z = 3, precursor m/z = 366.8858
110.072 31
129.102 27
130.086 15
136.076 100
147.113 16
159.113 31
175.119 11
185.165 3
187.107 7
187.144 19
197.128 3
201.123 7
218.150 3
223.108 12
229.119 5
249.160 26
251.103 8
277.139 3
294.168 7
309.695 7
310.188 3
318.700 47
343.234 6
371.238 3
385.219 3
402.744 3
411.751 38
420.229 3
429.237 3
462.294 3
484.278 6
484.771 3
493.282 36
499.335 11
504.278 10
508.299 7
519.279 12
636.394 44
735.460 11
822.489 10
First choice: LYSVHRPVK, probability 0.99
Modified residues: none
Elemental formula: C51H83N15O12
Monoisotopic mass: 1097.6346 Da
Backbone bonds with an ion: 7 of 8
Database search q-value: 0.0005
Source protein: Microfibrillar-associated protein 5 (MFAP5, Q13361)
Location: 94-102
Measured neutral mass: 1097.636 Da
Fragment matches: [(136.076, "imm. Y"), (318.700, "y5++"), (636.394, "y5"), (411.751, "y7++"), (493.282, "y8++"), (159.113, "int SV-CO"), (110.072, "imm. H"), (129.102, "y1-H2O"), (249.160, "a2"), (147.113, "y1"), (130.086, "y1-NH3"), (223.108, "int YS-CO"), (735.460, "y6"), (499.335, "y4"), (822.489, "y7"), (251.103, "int YS"), (294.168, "int HR"), (187.107, "int SV"), (343.234, "y3"), (484.278, "y8-H2O++"), (310.188, "y5-NH3++"), (484.771, "y8-NH3++"), (197.128, "int PV"), (402.744, "y7-H2O++")]

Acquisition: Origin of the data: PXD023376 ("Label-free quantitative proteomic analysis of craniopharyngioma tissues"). Material from Homo sapiens was analysed. Digestion of the proteins employed trypsin. Tandem mass spectra were obtained on Q Exactive Plus by means of HCD fragmentation.